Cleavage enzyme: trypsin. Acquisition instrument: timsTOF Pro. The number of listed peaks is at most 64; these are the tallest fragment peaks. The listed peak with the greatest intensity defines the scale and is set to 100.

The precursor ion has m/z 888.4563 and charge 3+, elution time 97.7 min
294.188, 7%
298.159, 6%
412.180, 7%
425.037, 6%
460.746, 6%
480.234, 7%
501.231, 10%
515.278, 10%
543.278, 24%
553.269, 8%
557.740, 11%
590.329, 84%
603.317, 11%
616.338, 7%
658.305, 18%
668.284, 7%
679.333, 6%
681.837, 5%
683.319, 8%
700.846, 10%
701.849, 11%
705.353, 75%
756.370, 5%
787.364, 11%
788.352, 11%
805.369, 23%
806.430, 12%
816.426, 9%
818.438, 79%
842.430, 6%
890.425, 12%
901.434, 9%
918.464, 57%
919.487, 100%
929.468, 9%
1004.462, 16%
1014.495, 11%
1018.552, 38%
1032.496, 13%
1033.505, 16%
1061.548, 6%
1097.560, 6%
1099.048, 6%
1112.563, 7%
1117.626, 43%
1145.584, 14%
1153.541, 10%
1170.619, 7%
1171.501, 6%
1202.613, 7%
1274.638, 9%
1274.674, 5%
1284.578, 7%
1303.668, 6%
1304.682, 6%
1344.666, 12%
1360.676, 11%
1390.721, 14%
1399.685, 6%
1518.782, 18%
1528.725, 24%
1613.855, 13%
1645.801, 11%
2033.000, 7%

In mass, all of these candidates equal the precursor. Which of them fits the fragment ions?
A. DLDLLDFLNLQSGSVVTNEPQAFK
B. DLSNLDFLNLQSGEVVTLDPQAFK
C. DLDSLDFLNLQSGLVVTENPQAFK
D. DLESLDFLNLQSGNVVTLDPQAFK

B
Matched b and y ions: 2 for A, 18 for B, 3 for C and 9 for D.

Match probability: 99%
Ion assignments: y5 590.329; y6 705.353; y7 818.438; y8 919.487; y9 1018.552; y10 1117.626; y13 1390.721; y14 1518.782; y15++ 816.426; y23++ 1274.674; b5 543.278; b6 658.305; b7 805.369; b8 918.464; b9 1032.496; b10 1145.584; b12 1360.676; b15 1645.801; y15-H2O 1613.855; b4-H2O 412.180; b7-H2O 787.364; b7-NH3 788.352; b8-NH3 901.434; b9-H2O 1014.495; b13-H2O 1399.685; b14-H2O 1528.725; b9 iso1 1033.505